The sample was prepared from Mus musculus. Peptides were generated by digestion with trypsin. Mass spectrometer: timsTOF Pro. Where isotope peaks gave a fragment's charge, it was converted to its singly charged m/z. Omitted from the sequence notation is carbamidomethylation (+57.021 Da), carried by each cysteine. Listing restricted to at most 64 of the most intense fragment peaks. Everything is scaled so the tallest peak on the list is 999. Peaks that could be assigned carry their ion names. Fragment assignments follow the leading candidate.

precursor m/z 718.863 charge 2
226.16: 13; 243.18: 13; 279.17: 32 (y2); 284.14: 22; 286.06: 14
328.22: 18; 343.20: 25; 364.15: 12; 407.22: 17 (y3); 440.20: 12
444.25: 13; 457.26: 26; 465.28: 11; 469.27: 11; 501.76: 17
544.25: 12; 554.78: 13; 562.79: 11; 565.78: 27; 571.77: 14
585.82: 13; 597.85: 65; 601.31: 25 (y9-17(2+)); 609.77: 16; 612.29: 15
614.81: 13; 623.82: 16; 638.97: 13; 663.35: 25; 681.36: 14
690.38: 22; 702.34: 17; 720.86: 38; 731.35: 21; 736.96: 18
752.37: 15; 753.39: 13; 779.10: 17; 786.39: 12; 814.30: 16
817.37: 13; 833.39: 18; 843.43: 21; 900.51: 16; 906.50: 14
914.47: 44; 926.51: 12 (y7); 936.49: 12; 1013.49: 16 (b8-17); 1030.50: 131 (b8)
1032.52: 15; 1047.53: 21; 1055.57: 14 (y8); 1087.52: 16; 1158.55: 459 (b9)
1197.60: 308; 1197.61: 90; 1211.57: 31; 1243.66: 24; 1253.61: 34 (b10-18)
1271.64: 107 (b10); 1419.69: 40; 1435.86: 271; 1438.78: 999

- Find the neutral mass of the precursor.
  First m/z − 1.00728, then × 2: 1435.711 Da.

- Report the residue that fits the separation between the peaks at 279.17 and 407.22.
  With a residue mass of 128.06, glutamine (Q) matches the gap of 128.05.

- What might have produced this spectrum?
  AFYEHAPK(hib)QIF
Conf.: highly likely

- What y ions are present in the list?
  y2, y3, y7 and y8.

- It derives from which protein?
  Complement C3 (C3, P01027), residues 209 to 219.